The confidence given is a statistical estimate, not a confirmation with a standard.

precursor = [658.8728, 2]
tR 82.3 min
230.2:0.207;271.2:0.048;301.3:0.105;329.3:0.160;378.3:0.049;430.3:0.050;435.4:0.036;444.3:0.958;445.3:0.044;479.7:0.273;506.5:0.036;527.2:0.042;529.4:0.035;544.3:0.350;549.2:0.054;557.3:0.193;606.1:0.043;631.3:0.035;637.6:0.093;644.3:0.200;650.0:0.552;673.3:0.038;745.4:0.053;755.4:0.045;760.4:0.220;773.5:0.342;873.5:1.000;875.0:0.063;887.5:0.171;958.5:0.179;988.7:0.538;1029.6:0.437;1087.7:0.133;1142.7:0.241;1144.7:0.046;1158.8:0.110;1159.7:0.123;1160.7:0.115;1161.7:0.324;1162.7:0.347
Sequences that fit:
- (tmt)-VDLSENAALR | 0.99
Modified residues: a TMT 6/10/11-plex tag on the N-terminus
Chemical formula: C53[13C]4H98N15[15N]O19
Theoretical neutral mass: 1315.7299 Da
Matched intensity: 74%
Backbone bonds with an ion: 9 of 9
Taxon: Paratrimastix pyriformis
Neutral mass: 1315.731 Da
Stretches of unproven order: none
Explained peaks: 271.2 y_2-NH3, 301.3 a_1, 329.3 b_1, 430.3 y_4, 444.3 b_2, 445.3 b_2 isotope, 529.4 a_3, 544.3 y_5, 557.3 b_3, 644.3 b_4, 650.0 parent-H2O++, 673.3 y_6, 745.4 a_5, 755.4 b_5-H2O, 760.4 y_7, 773.5 b_5, 873.5 y_8, 887.5 b_6, 958.5 b_7, 988.7 y_9, 1029.6 b_8, 1142.7 b_9

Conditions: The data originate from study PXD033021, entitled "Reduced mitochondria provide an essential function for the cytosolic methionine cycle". The sample was obtained from Paratrimastix pyriformis. Sample details: material: cells; tmt channels: differential centrifugation subcellular fractions (LOPIT). Digested with trypsin. Spectra from Orbitrap Fusion, fragmentation method CID. Fragments were measured at unit resolution, so match them within 0.5 m/z.